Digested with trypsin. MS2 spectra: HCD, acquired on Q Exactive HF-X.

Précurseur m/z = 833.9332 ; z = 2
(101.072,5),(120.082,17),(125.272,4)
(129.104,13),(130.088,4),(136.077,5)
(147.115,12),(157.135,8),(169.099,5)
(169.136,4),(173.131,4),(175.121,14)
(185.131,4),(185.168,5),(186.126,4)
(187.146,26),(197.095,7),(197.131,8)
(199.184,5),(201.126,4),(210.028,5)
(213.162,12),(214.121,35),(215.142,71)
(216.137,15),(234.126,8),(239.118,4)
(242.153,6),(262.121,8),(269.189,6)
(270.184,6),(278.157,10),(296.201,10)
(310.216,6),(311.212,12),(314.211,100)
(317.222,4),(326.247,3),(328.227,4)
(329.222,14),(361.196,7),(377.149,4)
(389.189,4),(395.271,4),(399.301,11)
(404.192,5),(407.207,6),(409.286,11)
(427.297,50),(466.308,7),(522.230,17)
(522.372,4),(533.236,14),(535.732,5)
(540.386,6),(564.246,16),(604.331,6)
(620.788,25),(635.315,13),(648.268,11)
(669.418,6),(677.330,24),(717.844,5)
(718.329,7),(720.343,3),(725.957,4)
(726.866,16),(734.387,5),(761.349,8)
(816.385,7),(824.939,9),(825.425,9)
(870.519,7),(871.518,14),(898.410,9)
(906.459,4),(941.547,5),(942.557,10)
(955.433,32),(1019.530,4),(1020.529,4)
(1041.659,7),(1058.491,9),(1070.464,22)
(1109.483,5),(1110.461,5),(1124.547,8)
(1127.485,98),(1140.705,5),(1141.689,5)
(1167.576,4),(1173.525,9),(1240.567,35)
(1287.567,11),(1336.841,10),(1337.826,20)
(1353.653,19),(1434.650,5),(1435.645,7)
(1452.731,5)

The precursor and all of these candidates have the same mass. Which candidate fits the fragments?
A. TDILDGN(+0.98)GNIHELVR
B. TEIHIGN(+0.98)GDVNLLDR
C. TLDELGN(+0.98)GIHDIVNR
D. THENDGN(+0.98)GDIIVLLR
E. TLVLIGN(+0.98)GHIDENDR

TLVLIGN(+0.98)GHIDENDR, candidate E. Matched b and y ions stand at 1 for A, 1 for B, 4 for C, 2 for D and 21 for E.

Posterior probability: 0.99
Fragment ions:
mz,ion
314.21,b3
1127.49,y10
215.14,b2
427.30,b4
1240.57,y11
955.43,y8
187.15,a2
620.79,y11++
677.33,y12++
1070.46,y9
1353.65,y12
564.25,y10++
726.87,y13++
533.24,y4
175.12,y1
213.16,int. LV
399.30,a4
648.27,y5
409.29,b4-H2O
296.20,b3-H2O
825.43,parent-NH3++
898.41,y7
824.94,parent-H2O++
761.35,y6
197.13,b2-H2O
540.39,b5
1109.48,y10-H2O
185.17,int. LV-CO
1110.46,y10-NH3
535.73,y9++
1452.73,y13
404.19,y3
522.37,b5-H2O
326.25,int. LVL